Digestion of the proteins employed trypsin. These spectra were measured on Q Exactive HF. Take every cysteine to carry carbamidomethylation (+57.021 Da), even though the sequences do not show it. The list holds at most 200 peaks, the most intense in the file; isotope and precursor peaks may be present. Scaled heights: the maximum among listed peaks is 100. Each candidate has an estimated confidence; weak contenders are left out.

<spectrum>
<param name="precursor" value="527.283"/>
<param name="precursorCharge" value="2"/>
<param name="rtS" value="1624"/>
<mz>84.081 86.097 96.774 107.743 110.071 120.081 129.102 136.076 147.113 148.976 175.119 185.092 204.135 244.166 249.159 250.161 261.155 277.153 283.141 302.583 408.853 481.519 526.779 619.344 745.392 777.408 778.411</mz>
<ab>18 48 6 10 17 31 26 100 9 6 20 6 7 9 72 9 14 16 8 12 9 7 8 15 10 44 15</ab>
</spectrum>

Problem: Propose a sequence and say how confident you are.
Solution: YLSATSGLGGK
ID confidence: 99%

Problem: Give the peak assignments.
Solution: 136.08: Imm-Y; 249.16: a2+; 86.10: Imm-L/I; 777.41: y9+; 129.10: y1-H2O+; 84.08: Imm-K-NH3; 277.15: b2+; 619.34: y7+; 778.41: y9+ iso1; 261.16: y3+; 147.11: y1+; 250.16: a2+ iso1; 204.14: y2+

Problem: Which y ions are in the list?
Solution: y1, y2, y3, y7 and y9.